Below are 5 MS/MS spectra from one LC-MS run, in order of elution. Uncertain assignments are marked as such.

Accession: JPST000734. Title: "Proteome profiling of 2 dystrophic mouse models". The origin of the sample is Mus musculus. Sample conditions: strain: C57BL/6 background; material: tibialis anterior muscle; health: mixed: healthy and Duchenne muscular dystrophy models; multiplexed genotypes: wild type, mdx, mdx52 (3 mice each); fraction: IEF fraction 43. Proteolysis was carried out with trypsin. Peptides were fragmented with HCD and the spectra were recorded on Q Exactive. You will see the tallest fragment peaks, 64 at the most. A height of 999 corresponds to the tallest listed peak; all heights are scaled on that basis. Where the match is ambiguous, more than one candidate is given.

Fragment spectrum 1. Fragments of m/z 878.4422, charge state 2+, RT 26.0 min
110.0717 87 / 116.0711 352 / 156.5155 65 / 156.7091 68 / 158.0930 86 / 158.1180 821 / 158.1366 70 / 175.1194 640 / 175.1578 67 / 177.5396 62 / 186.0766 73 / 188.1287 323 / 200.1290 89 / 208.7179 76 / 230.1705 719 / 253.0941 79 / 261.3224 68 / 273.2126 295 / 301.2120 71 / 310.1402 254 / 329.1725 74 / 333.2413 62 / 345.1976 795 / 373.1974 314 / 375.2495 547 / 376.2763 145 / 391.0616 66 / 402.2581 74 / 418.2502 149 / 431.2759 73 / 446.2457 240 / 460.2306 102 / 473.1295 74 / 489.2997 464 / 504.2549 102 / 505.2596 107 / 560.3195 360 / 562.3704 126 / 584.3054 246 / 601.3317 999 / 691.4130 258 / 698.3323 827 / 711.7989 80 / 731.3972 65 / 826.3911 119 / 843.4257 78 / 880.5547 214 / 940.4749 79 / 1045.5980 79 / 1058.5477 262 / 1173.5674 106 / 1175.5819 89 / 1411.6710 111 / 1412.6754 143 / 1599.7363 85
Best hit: (tmt)-DTHDQLSEPSE(me)VR
Estimated probability: 85%
Alternatives: anything else - 15%
Calculated monoisotopic mass: 1754.8638 Da
Precursor mass error: +3.4 ppm
Fragment assignments: 175.1194 is y1, 601.3317 is y5, 1058.5477 is y9, 1173.5674 is y10, 345.1976 is b1, 446.2457 is b2, 698.3323 is b4, 826.3911 is b5, 158.0930 is y1-NH3, 584.3054 is y5-NH3, 418.2502 is a2, 110.0717 is H immonium, 230.1705 is cleaved tag

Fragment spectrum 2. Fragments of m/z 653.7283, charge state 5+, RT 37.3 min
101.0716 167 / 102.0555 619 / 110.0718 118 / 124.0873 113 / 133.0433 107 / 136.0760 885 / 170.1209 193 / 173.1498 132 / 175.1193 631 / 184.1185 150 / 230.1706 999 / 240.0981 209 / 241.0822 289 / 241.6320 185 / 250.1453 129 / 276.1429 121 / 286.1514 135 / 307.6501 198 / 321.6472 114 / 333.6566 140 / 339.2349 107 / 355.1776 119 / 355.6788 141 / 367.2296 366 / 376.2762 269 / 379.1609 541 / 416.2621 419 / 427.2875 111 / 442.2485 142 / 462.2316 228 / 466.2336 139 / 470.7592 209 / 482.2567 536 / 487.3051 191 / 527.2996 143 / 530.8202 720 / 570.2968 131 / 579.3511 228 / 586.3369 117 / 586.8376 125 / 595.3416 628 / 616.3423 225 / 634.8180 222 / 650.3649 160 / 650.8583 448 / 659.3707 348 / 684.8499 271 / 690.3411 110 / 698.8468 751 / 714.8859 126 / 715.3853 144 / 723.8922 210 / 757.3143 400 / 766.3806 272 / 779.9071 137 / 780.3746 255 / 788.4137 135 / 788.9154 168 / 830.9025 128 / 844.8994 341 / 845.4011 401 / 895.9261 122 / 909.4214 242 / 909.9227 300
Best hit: (tmt)-HDC(cam)DLLREQYEEEQESK(tmt)AELQR selected as M+1
Estimated probability: 99%
Calculated monoisotopic mass: 3262.5930 Da
Fragment assignments: 175.1193 is y1, 416.2621 is y3, 616.3423 is y5, 487.3051 is y6^2, 530.8202 is y7^2, 595.3416 is y8^2, 659.3707 is y9^2, 723.8922 is y10^2, 788.4137 is y11^2, 367.2296 is b1, 184.1185 is b1^2, 482.2567 is b2, 241.6320 is b2^2, 321.6472 is b3^2, 757.3143 is b4, 379.1609 is b4^2, 570.2968 is b7^2, 634.8180 is b8^2, 698.8468 is b9^2, 466.2336 is b9^3, 780.3746 is b10^2, 844.8994 is b11^2, 909.4214 is b12^2, 286.1514 is y2-NH3, 527.2996 is y4-H2O, 586.3369 is y8-H2O^2, 650.3649 is y9-H2O^2, 650.8583 is y9-NH3^2, 714.8859 is y10-H2O^2, 715.3853 is y10-NH3^2, 779.9071 is y11-NH3^2, 339.2349 is a1, 101.0716 is Q immonium, 102.0555 is E immonium, 110.0718 is H immonium, 133.0433 is C(cam) immonium, 136.0760 is Y immonium, 230.1706 is cleaved tag, 586.8376 is y8-H2O^2+i, 788.9154 is y11^2+i, 845.4011 is b11^2+i, 909.9227 is b12^2+i

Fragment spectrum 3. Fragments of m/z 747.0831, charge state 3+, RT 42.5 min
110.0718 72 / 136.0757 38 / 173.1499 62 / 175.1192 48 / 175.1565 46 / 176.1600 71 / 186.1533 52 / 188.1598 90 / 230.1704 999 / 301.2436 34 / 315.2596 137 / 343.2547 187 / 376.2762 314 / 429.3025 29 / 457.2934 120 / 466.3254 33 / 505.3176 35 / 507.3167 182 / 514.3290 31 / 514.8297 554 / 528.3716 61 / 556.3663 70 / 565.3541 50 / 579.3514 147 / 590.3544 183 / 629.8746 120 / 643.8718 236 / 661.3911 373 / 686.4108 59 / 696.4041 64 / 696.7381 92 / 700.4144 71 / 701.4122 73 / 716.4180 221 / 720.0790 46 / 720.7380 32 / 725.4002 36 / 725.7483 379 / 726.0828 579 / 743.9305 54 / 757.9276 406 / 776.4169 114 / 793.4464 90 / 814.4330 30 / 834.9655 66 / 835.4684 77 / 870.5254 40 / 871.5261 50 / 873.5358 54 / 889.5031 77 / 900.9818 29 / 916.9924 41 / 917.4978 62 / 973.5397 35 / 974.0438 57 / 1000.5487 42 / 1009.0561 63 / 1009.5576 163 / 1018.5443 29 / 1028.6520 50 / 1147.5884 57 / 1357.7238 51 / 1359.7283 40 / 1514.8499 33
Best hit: (tmt)-LNVK(tmt)N(deam)EELDAM(ox)MK(tmt)
Estimated probability: 98%
Calculated monoisotopic mass: 2238.2208 Da
Precursor mass error: +3.0 ppm
Fragment assignments: 376.2762 is y1, 507.3167 is y2, 343.2547 is b1, 457.2934 is b2, 556.3663 is b3, 1028.6520 is b5, 514.8297 is b5^2, 579.3514 is b6^2, 643.8718 is b7^2, 700.4144 is b8^2, 1514.8499 is b9, 757.9276 is b9^2, 793.4464 is b10^2, 590.3544 is y3-CH4SO, 661.3911 is y4-CH4SO, 776.4169 is y5-CH4SO, 889.5031 is y6-CH4SO, 1018.5443 is y7-CH4SO, 1147.5884 is y8-CH4SO, 315.2596 is a1, 429.3025 is a2, 528.3716 is a3, 725.7483 is prec-CH4SO^3, 230.1704 is cleaved tag, 726.0828 is prec-CH4SO^3+i

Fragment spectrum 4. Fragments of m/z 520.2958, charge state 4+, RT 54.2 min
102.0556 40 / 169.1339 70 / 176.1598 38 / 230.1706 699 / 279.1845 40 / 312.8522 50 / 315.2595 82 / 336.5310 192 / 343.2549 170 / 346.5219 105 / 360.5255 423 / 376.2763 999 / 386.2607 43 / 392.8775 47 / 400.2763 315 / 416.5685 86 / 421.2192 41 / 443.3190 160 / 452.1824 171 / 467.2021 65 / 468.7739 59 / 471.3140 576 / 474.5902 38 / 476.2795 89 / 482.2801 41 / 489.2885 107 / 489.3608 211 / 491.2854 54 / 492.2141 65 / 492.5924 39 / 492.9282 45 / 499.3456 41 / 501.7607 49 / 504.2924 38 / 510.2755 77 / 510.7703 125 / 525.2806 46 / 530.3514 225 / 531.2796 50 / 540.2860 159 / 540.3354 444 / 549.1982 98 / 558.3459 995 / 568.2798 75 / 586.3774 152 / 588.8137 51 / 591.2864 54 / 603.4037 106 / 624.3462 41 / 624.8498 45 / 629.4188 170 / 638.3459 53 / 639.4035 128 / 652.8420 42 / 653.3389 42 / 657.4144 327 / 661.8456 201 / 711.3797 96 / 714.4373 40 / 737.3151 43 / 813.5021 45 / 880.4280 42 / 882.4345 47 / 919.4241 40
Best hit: (tmt)-LGASVVGIDPVAENIK(tmt), carrying a calcium ion in place of two protons (+37.947 Da) at an undetermined site
Estimated probability: 90%
Fragment assignments: 376.2763 is y1, 489.3608 is y2, 603.4037 is y3, 661.8456 is y10^2, 711.3797 is y11^2, 343.2549 is b1, 400.2763 is b2, 471.3140 is b3, 558.3459 is b4, 657.4144 is b5, 813.5021 is b7, 586.3774 is y3-NH3, 714.4373 is y4-H2O, 568.2798 is y8-NH3^2, 652.8420 is y10-H2O^2, 653.3389 is y10-NH3^2, 540.3354 is b4-H2O, 639.4035 is b5-H2O, 315.2595 is a1, 443.3190 is a3, 530.3514 is a4, 629.4188 is a5, 102.0556 is E immonium, 230.1706 is cleaved tag

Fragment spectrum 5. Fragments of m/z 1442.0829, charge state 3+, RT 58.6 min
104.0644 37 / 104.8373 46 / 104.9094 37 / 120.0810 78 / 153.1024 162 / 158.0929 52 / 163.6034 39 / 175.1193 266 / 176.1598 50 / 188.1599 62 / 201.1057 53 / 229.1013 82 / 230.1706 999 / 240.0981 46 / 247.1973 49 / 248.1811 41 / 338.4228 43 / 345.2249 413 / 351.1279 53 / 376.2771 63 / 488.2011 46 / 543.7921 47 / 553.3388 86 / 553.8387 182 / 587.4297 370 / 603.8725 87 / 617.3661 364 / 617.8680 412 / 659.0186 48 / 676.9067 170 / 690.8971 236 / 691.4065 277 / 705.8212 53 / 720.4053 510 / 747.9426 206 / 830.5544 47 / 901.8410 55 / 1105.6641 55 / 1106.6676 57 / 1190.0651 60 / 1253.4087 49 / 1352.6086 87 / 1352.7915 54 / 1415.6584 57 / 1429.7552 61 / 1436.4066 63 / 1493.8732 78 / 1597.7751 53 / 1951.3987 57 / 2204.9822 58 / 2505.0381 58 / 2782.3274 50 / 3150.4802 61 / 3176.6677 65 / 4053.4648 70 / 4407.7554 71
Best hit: (tmt)-K(tmt)IEFEQFLPMMQAISNNK(tmt)DQGGYEDFVEGLR selected as M+3
Estimated probability: 60%
Alternatives: (tmt)-K(tmt)IEFEQFLPMMQAISN(deam)NK(tmt)DQGGYEDFVEGLR selected as M+2 - 10%; (tmt)-K(tmt)IEFEQFLPMMQAISNN(deam)K(tmt)DQGGYEDFVEGLR selected as M+2 - 10%; anything else - 20%
Deamidation and a 13C precursor both add about 1 Da.
Fragment assignments under the best match: 175.1193 is y1, 345.2249 is y3, 720.4053 is y6, 587.4297 is b1, 1105.6641 is b5, 553.3388 is b5^2, 617.3661 is b6^2, 690.8971 is b7^2, 1493.8732 is b8, 158.0929 is y1-NH3, 1352.6086 is y12-NH3, 3176.6677 is b22-H2O, 488.2011 is int. PMMQ, 120.0810 is F immonium, 230.1706 is cleaved tag, 553.8387 is b5^2+i, 617.8680 is b6^2+i, 1106.6676 is b5+i